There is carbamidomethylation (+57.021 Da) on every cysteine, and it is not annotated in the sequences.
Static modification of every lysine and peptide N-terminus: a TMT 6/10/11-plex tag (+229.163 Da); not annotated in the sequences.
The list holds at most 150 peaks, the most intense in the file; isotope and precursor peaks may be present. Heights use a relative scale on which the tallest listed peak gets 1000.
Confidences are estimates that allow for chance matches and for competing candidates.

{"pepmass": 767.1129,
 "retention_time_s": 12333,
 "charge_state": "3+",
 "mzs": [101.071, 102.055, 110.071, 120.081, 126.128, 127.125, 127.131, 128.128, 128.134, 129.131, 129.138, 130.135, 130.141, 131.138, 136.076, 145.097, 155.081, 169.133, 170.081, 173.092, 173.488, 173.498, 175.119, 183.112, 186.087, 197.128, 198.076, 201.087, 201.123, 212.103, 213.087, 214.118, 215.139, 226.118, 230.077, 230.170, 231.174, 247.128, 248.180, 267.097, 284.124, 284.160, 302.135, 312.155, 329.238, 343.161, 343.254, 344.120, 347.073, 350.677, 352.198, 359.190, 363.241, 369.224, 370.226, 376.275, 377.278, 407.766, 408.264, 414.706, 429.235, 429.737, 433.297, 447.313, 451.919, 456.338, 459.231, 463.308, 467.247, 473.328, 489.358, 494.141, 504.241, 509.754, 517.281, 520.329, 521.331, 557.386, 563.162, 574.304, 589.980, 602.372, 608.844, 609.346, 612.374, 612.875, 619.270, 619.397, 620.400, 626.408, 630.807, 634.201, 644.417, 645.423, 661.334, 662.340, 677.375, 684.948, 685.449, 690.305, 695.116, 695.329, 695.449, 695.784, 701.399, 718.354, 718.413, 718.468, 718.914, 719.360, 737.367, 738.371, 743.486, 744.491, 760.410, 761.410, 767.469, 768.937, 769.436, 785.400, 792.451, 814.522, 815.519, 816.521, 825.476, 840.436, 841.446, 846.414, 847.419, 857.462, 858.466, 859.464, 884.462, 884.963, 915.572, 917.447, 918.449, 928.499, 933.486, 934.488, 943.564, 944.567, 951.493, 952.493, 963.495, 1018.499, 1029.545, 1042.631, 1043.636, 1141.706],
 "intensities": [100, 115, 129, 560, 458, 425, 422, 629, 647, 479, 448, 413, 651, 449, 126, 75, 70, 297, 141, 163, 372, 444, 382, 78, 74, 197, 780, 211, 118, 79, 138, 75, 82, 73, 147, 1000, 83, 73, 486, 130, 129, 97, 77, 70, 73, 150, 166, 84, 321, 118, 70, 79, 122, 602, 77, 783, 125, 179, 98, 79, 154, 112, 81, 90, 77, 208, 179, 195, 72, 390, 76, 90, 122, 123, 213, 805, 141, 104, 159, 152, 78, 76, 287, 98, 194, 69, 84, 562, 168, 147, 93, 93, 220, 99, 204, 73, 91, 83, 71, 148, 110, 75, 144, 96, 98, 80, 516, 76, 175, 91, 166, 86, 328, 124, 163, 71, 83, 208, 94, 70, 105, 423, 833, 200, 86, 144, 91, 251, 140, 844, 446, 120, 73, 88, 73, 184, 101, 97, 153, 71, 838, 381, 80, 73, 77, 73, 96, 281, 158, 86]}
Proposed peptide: LITSVAEVVNNDPVVGSK
Certainty: 0.99
Modifications: only the fixed ones
Molecular formula: C96[13C]8H177N23[15N]2O32
Precursor mass error: -1.4 ppm
Intensity explained: 45%
Bonds covered: 15 of 17
Precursor neutral mass: 2298.317 Da
Fragment matches:
102.055,immonium E
126.128,tag reporter
127.125,tag reporter
127.131,tag reporter
128.128,tag reporter
128.134,tag reporter
129.131,tag reporter
129.138,tag reporter
130.135,tag reporter
130.141,tag reporter
131.138,tag reporter
230.170,whole tag
231.174,whole tag isotope
312.155,DPV internal
343.254,b1
344.120,NND internal
359.190,TSVA internal
376.275,y1
377.278,y1 isotope
456.338,b2
463.308,y2
520.329,y3
521.331,y3 isotope
557.386,b3
602.372,y4-NH3
619.397,y4
620.400,y4 isotope
626.408,b4-H2O
644.417,b4
645.423,b4 isotope
718.468,y5
743.486,b5
744.491,b5 isotope
814.522,b6
815.519,y6
816.521,y6 isotope
915.572,a7
943.564,b7
944.567,b7 isotope
1042.631,b8
1043.636,b8 isotope
1141.706,b9

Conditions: Sample source (organism): Sus scrofa domesticus. The digesting enzyme was trypsin. The instrument was Orbitrap Fusion, and the fragmentation method was HCD.